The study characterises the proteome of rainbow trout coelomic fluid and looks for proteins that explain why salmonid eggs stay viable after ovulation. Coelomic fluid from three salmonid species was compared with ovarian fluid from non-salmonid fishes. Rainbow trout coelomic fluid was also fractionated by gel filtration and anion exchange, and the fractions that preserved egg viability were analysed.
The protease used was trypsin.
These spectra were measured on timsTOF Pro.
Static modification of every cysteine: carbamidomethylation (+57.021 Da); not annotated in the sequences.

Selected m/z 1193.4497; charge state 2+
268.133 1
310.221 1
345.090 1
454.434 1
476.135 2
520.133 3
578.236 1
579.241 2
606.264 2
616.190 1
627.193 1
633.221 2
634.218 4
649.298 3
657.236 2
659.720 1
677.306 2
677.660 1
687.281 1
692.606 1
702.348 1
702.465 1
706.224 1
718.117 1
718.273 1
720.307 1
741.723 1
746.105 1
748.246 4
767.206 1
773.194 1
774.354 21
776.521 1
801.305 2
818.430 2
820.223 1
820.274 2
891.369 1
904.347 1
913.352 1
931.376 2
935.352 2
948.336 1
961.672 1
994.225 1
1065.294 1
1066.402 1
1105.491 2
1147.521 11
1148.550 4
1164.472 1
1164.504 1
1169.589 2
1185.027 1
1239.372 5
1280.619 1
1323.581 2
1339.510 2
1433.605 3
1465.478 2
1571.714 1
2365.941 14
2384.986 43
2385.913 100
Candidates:
- CEDDIDECSDPEFPAGCNQK (prob. 90%)
Modifications: only the fixed ones | Error: +0.7 ppm | Bonds covered: 8 of 19 | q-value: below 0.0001 | Neutral mass: 2384.885 Da | Order not shown by the fragments: C1-D4, E7-D10, P11-E12, G16-K20
Fragment ions: 520.133 b4, 606.264 y5, 633.221 b5, 677.306 y6, 748.246 b6, 774.354 y7, 1147.521 y10, 1239.372 b10, 1465.478 b12